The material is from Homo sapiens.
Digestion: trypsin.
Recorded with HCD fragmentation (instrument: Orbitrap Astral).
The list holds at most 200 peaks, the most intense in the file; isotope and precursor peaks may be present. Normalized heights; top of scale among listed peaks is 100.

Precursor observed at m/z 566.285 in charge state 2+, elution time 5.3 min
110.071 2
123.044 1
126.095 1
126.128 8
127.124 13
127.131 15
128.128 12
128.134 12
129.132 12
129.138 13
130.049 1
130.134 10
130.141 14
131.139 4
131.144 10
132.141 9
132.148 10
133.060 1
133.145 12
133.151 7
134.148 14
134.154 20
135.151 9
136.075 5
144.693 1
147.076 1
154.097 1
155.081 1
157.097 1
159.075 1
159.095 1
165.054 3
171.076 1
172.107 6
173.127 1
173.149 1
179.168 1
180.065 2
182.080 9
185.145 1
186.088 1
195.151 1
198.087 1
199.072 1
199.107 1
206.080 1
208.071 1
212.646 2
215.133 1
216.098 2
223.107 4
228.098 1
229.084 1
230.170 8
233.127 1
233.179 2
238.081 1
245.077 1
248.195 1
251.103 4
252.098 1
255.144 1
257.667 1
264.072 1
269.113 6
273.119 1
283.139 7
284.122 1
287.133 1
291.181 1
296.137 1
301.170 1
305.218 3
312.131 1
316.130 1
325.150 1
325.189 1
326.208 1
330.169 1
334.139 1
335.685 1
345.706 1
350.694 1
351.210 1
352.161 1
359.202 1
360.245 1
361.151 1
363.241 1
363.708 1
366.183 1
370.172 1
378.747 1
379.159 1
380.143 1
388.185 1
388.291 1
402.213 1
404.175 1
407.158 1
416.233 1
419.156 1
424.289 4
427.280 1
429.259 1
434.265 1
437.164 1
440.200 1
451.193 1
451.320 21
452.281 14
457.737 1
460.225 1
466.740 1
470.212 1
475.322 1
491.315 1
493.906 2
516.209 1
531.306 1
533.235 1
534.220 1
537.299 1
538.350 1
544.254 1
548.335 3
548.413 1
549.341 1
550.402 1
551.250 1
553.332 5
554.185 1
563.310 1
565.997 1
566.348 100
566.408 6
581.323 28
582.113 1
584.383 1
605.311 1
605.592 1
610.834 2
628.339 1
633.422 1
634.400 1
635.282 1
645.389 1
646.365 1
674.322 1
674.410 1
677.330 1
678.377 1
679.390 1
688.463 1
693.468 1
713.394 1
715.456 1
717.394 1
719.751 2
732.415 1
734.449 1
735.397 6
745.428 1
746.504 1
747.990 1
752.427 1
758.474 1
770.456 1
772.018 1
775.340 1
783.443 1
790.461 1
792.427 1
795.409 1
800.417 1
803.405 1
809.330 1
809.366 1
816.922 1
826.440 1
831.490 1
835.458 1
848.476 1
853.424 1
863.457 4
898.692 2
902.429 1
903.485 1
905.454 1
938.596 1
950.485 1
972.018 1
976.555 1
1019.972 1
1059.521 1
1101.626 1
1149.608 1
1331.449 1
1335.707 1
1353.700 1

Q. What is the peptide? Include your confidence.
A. [TMTpro]-FEPGQSY (confidence 99%)

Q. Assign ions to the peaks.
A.
* 126.128 = tag reporter
* 127.124 = tag reporter
* 127.131 = tag reporter
* 128.128 = tag reporter
* 128.134 = tag reporter
* 129.132 = tag reporter
* 129.138 = tag reporter
* 130.134 = tag reporter
* 130.141 = tag reporter
* 131.139 = tag reporter
* 131.144 = tag reporter
* 132.141 = tag reporter
* 132.148 = tag reporter
* 133.145 = tag reporter
* 133.151 = tag reporter
* 134.148 = tag reporter
* 134.154 = tag reporter
* 135.151 = tag reporter
* 136.075 = immonium Y
* 155.081 = int. PG
* 182.080 = y1
* 186.088 = int. GQ
* 198.087 = int. QS-H2O
* 216.098 = int. QS
* 251.103 = y2-H2O
* 269.113 = y2
* 273.119 = int. GQS
* 283.139 = int. PGQ
* 284.122 = int. EPG
* 370.172 = int. PGQS
* 379.159 = y3-H2O
* 380.143 = y3-NH3
* 424.289 = a1
* 437.164 = y4-NH3
* 452.281 = b1
* 533.235 = y5-H2O
* 534.220 = y5-NH3
* 551.250 = y5
* 553.332 = a2
* 563.310 = b2-H2O
* 581.323 = b2
* 678.377 = b3
* 717.394 = b4-H2O
* 735.397 = b4
* 835.458 = a5
* 863.457 = b5
* 950.485 = b6

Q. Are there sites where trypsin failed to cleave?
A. None present.

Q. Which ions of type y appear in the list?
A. y1, y2 and y5.